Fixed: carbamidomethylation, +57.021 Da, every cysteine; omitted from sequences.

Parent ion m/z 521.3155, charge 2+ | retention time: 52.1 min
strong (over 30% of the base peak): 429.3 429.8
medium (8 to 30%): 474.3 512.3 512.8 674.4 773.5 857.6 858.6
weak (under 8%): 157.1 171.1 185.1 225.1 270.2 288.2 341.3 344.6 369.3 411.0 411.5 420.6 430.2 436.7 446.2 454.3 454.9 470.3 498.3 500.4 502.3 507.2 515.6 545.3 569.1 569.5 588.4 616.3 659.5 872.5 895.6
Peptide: IAPTAAASVIK (near certain)
Modifications: none; Explained intensity: 52%; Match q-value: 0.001; Protein: Acyltransferase (AB1Y20_002910, A0AB34JBY2); Protein positions: 148-158; Species: Prymnesium parvum; Stretches of unproven order: I1-A2, P3-T4, S8-I10
Ion assignments: 446.2 is y4 | 588.4 is y6 +AA | 659.5 is y7 +A | 857.6 is y9 +PT | 429.3 is y9^2 | 185.1 is b2 +IA | 454.3 is b5 +PTA | 895.6 is b10 | 341.3 is y3-H2O | 500.4 is y5-NH3 | 507.2 is b6-H2O | 157.1 is a2 | 512.3 is p-H2O^2 | 858.6 is y9 isotope

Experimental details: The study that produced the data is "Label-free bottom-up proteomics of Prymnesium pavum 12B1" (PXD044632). Species of origin: Prymnesium parvum. Proteins were subjected to digestion with trypsin. Fragmentation was carried out by CID, with Orbitrap Fusion as the instrument. Fragment tolerance: 0.5 m/z.